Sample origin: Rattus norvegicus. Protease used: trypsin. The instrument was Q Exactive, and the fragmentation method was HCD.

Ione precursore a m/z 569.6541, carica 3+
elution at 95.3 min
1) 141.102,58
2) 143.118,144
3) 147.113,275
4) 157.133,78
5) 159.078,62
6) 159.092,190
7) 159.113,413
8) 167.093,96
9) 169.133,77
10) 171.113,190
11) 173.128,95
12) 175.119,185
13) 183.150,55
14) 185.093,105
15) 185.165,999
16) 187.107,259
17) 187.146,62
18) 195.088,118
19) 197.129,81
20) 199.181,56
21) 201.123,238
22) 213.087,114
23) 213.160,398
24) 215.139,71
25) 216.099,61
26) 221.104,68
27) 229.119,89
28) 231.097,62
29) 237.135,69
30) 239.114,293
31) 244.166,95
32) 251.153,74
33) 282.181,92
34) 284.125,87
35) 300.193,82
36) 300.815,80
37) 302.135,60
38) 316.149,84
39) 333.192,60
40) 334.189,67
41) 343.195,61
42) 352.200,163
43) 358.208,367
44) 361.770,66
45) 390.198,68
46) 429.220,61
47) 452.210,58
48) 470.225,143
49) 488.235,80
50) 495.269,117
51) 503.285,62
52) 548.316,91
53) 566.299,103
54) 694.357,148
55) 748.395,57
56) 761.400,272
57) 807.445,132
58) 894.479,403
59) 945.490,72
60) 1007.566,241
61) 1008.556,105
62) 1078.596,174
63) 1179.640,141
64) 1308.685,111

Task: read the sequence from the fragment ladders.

The precursor is at m/z 569.6541, its charge is 3+, and its neutral mass is 1705.940 Da.

y ladder, starting at 19.018 for water plus a proton, read from the C-terminus:
y1 147.113: +128.095 = K
y3 358.208: +211.095 = a gap that fits N + P (order open)
y4 495.269: +137.061 = H
y5 566.299: +71.030 = A
y6 694.357: +128.058 = Q
y7 807.445: +113.088 = L/I
y8 894.479: +87.034 = S
y9 1007.566: +113.087 = L/I
y10 1078.596: +71.030 = A
y11 1179.640: +101.044 = T
y12 1308.685: +129.045 = E
From the last y ion to the whole peptide (MH+): 398.26 = a stretch of undetermined residues

With a proton (1.007) as the starting point, the b ladder from the N-terminus reads:
b2 213.160: +212.153 = a gap that fits L/I + V (order open)
b3 300.193: +87.033 = S

Joining the ladders at b 300.193 and y 1308.685: 99.08 = V

That gives <212.153>SVETALSLQAH<211.095>K; these steps do not settle the rest. L stands for leucine or isoleucine, which have the same mass.

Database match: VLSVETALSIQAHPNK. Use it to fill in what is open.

212.153 Da is VL, whose residues add up to 212.152.
211.095 Da is PN, whose residues add up to 211.096.
Whole peptide: calculated 1705.936 Da, measured 1705.940.

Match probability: 0.99
Annotation: 147.113 y1 | 159.113 int SV-CO | 173.128 int LS-CO | 185.165 a2 | 187.107 int SV | 201.123 int LS | 213.087 int ET-H2O | 213.160 b2 | 229.119 int VE | 231.097 int ET | 282.181 b3-H2O | 284.125 int ETA-H2O | 300.193 b3 | 302.135 int ETA | 316.149 int SVE | 358.208 y3 | 495.269 y4 | 566.299 y5 | 694.357 y6 | 807.445 y7 | 894.479 y8 | 1007.566 y9 | 1078.596 y10 | 1179.640 y11 | 1308.685 y12